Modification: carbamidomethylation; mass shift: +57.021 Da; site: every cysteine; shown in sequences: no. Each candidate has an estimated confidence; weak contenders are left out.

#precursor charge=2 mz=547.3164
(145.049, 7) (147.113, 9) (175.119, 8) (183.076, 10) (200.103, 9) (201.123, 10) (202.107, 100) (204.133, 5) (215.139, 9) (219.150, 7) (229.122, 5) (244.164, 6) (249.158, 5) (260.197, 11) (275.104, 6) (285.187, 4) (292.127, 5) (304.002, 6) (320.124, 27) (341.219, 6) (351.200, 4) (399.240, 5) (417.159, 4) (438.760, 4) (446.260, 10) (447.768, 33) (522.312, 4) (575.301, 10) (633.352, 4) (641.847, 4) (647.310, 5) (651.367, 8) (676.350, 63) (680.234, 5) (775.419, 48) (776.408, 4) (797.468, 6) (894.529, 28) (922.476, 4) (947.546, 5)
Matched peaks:
147.113: y1 +K
244.164: y2 +P
797.468: y7
399.240: y7²⁺
894.529: y8 +P
447.768: y8²⁺
200.103: b2 +AQ
438.760: y8-H2O²⁺
183.076: b2-NH3
651.367: internal-PPLELT
Proposed peptides:
1) AQPPLELTPK	90%
Elemental formula: C50H84N12O15
Precursor mass error: +0.3 ppm
Intensity explained: 23%
Bond coverage: 4 of 9
Protein match: Arf-GAP with SH3 domain, ANK repeat and PH domain-containing protein 1 (ASAP1, O97902)
Precursor neutral mass: 1092.618 Da
Residues the ladder does not order: A1-Q2, P4-T8
Further peaks fit a co-eluting peptide: DGFVTEGELK (2+, m/z 547.77): y2 260.197, b3 320.124, y4 446.260, y5 575.301, y6 676.350, y7 775.419

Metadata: Material from Bos taurus was analysed. Protein digestion was performed with trypsin. MS2 spectra: HCD, acquired on Q Exactive.